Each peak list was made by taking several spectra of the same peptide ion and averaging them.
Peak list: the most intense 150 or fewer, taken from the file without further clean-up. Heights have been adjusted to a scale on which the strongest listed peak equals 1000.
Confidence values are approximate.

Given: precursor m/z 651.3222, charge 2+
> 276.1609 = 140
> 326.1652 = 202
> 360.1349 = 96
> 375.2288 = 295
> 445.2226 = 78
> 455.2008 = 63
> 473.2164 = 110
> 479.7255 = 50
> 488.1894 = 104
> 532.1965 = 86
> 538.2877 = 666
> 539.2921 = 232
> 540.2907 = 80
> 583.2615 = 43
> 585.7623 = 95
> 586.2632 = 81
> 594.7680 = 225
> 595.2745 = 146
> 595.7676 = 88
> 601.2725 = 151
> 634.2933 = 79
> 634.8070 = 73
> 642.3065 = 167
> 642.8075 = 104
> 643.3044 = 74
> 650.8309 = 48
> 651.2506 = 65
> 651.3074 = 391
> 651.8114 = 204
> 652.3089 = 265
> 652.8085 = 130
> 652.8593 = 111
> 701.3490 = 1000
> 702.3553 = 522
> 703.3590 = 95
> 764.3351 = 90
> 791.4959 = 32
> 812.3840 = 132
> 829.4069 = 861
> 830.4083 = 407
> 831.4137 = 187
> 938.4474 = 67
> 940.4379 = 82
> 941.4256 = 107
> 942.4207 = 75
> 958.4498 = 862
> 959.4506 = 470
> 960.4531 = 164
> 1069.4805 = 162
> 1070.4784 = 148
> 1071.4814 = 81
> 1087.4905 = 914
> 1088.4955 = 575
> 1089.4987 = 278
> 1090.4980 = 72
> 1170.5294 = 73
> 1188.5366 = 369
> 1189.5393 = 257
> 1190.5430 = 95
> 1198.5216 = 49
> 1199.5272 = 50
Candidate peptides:
1) LTEEQYYVTR 0.99
Molecular formula: C58H88N14O20
Cleavages seen: 8 of 9
Residues the ladder does not order: T9-R10
Fragment ions:
y2: 276.16
b3-H2O: 326.17
internal TEE: 360.13
y3: 375.23
a4: 445.22
b4-H2O: 455.20
b4: 473.22
y7 2+: 479.73
internal TEEQ: 488.19
y4: 538.29
y4 M+1: 539.29
y4 M+2: 540.29
b5-H2O: 583.26
y9-H2O 2+: 585.76
y9-H2O 2+ M+1: 586.26
y9 2+: 594.77
y9 2+ M+1: 595.27
y9 2+ M+2: 595.77
b5: 601.27
precursor-H2O 2+: 642.31
precursor-H2O 2+ M+1: 642.81
precursor-H2O 2+ M+2: 643.30
precursor 2+: 651.31
precursor 2+ M+1: 651.81
precursor 2+ M+2: 652.31
precursor 2+ M+3: 652.81
y5: 701.35
y5 M+1: 702.36
y5 M+2: 703.36
b6: 764.34
y6-NH3: 812.38
y6: 829.41
y6 M+1: 830.41
y6 M+2: 831.41
y7-H2O: 940.44
y7-NH3: 941.43
y7-NH3 M+1: 942.42
y7: 958.45
y7 M+1: 959.45
y7 M+2: 960.45
y8-H2O: 1069.48
y8-H2O M+1: 1070.48
y8-H2O M+2: 1071.48
y8: 1087.49
y8 M+1: 1088.50
y8 M+2: 1089.50
y8 M+3: 1090.50
y9-H2O: 1170.53
y9: 1188.54
y9 M+1: 1189.54
y9 M+2: 1190.54

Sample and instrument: Sample organism: Zea mays. Fragmentation = CID.